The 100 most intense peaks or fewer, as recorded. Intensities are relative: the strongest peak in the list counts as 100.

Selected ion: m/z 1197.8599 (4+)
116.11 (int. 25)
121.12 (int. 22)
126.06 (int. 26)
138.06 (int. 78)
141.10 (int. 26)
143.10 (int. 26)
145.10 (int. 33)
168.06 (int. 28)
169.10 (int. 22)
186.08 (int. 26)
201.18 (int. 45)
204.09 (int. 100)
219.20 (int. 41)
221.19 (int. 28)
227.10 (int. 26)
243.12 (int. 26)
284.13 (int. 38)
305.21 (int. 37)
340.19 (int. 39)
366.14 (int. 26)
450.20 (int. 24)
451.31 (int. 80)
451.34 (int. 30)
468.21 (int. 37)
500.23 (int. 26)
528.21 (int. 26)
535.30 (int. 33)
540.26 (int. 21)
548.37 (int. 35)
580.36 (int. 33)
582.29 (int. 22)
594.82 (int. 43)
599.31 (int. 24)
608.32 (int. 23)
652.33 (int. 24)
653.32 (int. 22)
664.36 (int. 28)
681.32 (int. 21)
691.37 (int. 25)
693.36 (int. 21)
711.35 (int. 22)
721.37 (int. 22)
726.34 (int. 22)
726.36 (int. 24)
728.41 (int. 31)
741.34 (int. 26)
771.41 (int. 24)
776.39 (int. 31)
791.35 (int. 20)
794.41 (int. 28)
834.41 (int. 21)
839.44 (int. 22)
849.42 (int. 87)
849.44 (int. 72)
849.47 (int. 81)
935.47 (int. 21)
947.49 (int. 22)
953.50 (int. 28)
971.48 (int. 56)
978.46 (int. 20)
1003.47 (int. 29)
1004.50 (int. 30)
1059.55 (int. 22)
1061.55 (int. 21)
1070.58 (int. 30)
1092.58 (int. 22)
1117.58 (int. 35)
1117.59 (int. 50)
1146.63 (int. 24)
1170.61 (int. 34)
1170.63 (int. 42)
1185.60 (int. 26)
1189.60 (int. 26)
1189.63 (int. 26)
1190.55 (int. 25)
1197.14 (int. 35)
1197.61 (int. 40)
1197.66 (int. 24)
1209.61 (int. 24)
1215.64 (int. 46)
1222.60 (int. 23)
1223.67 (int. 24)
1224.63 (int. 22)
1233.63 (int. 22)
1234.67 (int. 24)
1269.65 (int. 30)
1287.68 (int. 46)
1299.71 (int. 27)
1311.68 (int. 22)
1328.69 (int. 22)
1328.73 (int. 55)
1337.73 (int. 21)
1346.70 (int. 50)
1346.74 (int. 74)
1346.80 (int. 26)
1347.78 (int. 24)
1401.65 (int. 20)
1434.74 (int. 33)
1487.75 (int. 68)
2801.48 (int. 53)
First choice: [iTRAQ8plex]-TEWQPLSSIPELWAEINQQGPAYSTAVSTNDVDEFEK[iTRAQ8plex] [90%]
PTMs: an iTRAQ 8-plex tag on the N-terminus and an iTRAQ 8-plex tag on K37; Elemental formula: C200[13C]14H323N51[15N]2O71; Monoisotopic mass: 4787.3704 Da; Share of listed intensity explained: 21%; Cleavages seen: 10 of 36; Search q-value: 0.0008; Observed mass: 4787.410 Da
Assigned peaks: y1 451.31, b9 1346.74, b4 849.44, y5 971.48, b9-H2O 1328.73, b8-H2O 1215.64, tag ion 305.21, y2 580.36, b2 535.30, y6 1070.58, y5-H2O 953.50, y7 1185.60, reporter 116.11, b7 1146.63, y4-NH3 839.44, reporter 121.12, b8 1233.63

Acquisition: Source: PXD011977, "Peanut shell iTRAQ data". Sample organism: Arachis hypogaea. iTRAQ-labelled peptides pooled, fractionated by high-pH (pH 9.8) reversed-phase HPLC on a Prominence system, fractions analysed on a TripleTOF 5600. Recorded for this sample: run type: fraction series; material: shell; extract: high-pH reversed-phase peptide fraction; itraq channels: mixed treatment conditions. The protein sample was treated with trypsin for digestion. The data come from TripleTOF 5600.